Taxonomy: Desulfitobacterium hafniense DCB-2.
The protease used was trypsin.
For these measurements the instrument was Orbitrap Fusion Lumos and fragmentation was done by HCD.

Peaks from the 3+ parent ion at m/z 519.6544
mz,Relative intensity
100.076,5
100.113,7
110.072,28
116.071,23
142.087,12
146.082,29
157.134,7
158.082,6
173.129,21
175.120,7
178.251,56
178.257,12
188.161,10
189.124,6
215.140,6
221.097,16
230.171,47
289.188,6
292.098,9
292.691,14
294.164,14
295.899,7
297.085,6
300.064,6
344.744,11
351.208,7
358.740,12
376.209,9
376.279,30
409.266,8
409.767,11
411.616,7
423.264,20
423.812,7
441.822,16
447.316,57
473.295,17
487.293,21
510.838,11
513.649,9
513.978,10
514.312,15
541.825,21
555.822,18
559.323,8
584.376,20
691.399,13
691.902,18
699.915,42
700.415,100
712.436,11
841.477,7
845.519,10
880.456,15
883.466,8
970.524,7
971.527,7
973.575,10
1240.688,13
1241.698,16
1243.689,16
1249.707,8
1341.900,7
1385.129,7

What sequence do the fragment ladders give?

The precursor at m/z 519.6544, charge 3+, has a neutral mass of 1555.941 Da.

In the y series, reading runs from the C-terminus and begins at water plus a proton (19.018):
y1 376.279: +357.261 = K(+229.16)
y2 447.316: +71.037 = A
y3 584.376: +137.060 = H
y4 712.436: +128.060 = Q
y5 841.477: +129.041 = E
y6 970.524: +129.047 = a mass that would fit E
Subtracting the last y ion from MH+: 586.42 = K(+229.16) with the terminal +229.16

The b ions, taken from the N-terminus, build up from a proton (1.007):
b? 845.519: +844.512 = a gap, left open
b? 973.575: +128.056 = Q
Last b ion to MH+ minus water: 565.36 = a gap, left open

What the steps support is (tmt)-K(tmt){129.047}EQHAK(tmt); they leave the rest open.

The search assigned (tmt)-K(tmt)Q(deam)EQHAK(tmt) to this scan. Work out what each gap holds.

129.047 Da is Q(deam), whose residues add up to 129.043.
Total: 1555.929 Da calculated, 1555.941 Da from the precursor.

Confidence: 99%
Fragment assignments:
H immonium	110.072
whole tag	230.171
y3++	292.691
b2++	358.740
y1	376.279
b3++	423.264
y2	447.316
b4++	487.293
precursor-H2O+++	513.649
precursor-NH3+++	513.978
precursor-NH3+++ iso1	514.312
b5++	555.822
y3	584.376
y4	712.436
y5	841.477
b3	845.519
y6	970.524
y6 iso1	971.527
b4	973.575